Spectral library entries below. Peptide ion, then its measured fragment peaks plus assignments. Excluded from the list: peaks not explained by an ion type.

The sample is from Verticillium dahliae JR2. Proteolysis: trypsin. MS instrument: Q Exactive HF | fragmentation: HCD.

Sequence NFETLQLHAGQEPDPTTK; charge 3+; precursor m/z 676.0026
[
> 147.113 7 <y1>
> 213.087 8 <PD internal>
> 230.149 6 <y2-H2O>
> 234.124 100 <a2>
> 242.149 8 <LQ internal>
> 245.092 17 <b2-NH3>
> 248.161 20 <y2>
> 251.150 6 <LH internal>
> 262.119 27 <b2>
> 343.197 7 <TLQ internal>
> 391.162 14 <b3>
> 428.250 15 <y4-H2O>
> 446.261 100 <y4>
> 590.782 15 <y11^2>
> 658.341 27 <y6>
> 702.842 6 <y13-NH3^2>
> 711.349 6 <y13^2>
> 767.887 6 <y14^2>
> 818.425 20 <y15^2>
> 873.939 10 <y16-H2O^2>
> 882.941 12 <y16^2>
> 972.463 23 <y9>
> 1043.500 25 <y10>
> 1180.555 20 <y11>
> 1293.641 6 <y12>
]
Assignment confidence: confident

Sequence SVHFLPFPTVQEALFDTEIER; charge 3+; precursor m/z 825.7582
[
> 175.119 19 <y1>
> 181.098 16 <PT-H2O internal>
> 199.109 9 <PT internal>
> 217.134 13 <PF-CO internal>
> 228.135 10 <VQ internal>
> 245.128 8 <PF internal>
> 258.109 15 <QE internal>
> 304.162 7 <y2>
> 324.167 20 <b3>
> 329.145 11 <QEA internal>
> 398.216 6 <HFL internal>
> 417.247 15 <y3>
> 426.234 11 <PTVQ internal>
> 443.239 6 <a4>
> 463.248 6 <b8^2>
> 471.235 34 <b4>
> 504.769 11 <b9-H2O^2>
> 546.288 6 <y4>
> 554.303 9 <b10-H2O^2>
> 555.280 8 <PTVQE internal>
> 556.329 7 <a5>
> 584.319 54 <b5>
> 647.337 49 <y5>
> 681.378 6 <b6>
> 691.858 7 <b12^2>
> 762.364 50 <y6>
> 800.447 6 <a7>
> 828.441 41 <b7>
> 909.432 100 <y7>
> 1008.529 20 <b9-H2O>
> 1022.516 50 <y8>
> 1026.541 12 <b9>
> 1093.553 42 <y9>
> 1107.604 6 <b10-H2O>
> 1125.615 12 <b10>
> 1222.595 31 <y10>
> 1333.632 11 <y11-NH3>
> 1350.648 19 <y11>
]
Assignment confidence: confident

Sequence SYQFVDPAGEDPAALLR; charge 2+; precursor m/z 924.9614
[
> 136.075 20 <Y immonium>
> 175.119 21 <y1>
> 223.108 26 <a2>
> 251.104 20 <b2>
> 276.134 10 <QF internal>
> 288.203 19 <y2>
> 292.129 9 <YQ internal>
> 379.161 42 <b3>
> 498.233 8 <a4>
> 526.229 25 <b4>
> 640.414 78 <y6>
> 662.348 9 <y13^2>
> 755.440 8 <y7>
> 941.502 19 <y9>
> 1109.596 100 <y11>
> 1224.623 38 <y12>
> 1323.682 14 <y13>
]
Assignment confidence: confident